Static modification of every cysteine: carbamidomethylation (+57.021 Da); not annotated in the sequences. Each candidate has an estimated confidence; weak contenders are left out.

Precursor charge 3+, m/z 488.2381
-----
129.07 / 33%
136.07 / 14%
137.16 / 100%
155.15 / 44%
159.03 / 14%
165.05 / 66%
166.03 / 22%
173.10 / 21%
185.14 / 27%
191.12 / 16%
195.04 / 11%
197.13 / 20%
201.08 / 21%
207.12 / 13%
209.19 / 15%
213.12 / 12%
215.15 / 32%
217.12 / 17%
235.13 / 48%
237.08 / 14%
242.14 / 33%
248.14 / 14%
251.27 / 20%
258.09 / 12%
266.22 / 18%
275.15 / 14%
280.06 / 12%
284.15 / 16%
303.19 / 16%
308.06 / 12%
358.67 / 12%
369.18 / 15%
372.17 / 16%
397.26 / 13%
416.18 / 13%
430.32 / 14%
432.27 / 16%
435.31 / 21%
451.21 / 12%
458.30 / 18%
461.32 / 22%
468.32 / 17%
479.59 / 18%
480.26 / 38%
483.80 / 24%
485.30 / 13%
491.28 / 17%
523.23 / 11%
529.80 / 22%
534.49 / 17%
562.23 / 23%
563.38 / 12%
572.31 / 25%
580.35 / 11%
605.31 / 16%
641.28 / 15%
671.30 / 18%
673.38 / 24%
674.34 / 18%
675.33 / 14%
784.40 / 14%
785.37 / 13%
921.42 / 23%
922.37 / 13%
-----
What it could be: unassigned
Precursor neutral mass: 1461.692 Da

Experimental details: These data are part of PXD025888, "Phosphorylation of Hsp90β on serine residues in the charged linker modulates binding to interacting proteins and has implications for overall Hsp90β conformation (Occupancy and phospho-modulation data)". The sample was sourced from Homo sapiens. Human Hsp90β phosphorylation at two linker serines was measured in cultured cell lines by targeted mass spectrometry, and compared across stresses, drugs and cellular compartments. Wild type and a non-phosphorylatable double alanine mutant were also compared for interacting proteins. Instrument used: Orbitrap Fusion. Fragment masses are of low resolution, good to about 0.5 m/z.